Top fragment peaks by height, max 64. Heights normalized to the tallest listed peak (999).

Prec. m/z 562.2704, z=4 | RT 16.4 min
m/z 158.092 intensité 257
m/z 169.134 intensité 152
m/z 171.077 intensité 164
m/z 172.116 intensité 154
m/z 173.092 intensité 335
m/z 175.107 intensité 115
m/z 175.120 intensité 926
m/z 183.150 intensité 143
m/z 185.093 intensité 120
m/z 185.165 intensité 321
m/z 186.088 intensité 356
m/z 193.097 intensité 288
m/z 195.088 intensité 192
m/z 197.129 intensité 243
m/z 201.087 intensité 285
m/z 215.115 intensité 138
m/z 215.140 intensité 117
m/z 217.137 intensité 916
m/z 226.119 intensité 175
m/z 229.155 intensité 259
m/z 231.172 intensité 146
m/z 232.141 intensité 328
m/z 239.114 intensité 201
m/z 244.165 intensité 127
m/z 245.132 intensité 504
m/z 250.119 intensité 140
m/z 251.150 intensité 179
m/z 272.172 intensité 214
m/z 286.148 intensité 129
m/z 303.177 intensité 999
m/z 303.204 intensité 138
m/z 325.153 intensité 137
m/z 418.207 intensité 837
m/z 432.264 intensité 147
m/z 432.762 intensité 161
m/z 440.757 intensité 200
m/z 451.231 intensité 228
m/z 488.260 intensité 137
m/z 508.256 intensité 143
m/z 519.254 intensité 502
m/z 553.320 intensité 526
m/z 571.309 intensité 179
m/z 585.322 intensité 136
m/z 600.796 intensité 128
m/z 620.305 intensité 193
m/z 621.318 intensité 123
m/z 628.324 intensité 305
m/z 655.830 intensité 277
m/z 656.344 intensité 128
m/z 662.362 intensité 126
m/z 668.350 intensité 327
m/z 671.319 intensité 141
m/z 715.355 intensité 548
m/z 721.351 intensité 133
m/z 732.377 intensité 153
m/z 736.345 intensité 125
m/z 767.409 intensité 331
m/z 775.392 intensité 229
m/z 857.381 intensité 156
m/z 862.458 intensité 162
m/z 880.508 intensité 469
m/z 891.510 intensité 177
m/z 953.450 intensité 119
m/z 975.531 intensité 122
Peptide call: AEIHGYADTRPVMANTTDAGR - near certain, 99%
Modifications: none; Cleavages seen: 13 of 20; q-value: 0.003; Source protein: Putative Outer membrane protein, OmpA/MotB family (NITMOv2_0198, A0A0K2G6R5); Position in protein: 383-403; Organism: Nitrospira moscoviensis; Cleavage: one end was not made by the enzyme; Order taken from the database: A1-E2, I3-H4, A7-D8, T9-V12, A14-N15
Marked peaks: 175.12 -> y1; 232.14 -> y2; 303.18 -> y3; 418.21 -> y4; 519.25 -> y5; 620.31 -> y6; 201.09 -> b2; 451.23 -> b4; 226.12 -> b4++; 508.26 -> b5; 671.32 -> b6; 857.38 -> b8; 655.83 -> b12++; 721.35 -> b13++; 158.09 -> y1-NH3; 215.12 -> y2-NH3; 173.09 -> a2

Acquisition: The sample was sourced from Nitrospira moscoviensis. The sample: strain: M-1; genome: NZ_CP011801.1; material: cells; medium: NOB mineral salts medium with nitrite; setting: membrane bioreactor, steady state; extract: membrane protein fraction (DDM solubilised). Digestion of the proteins employed trypsin. Source instrument: Q Exactive.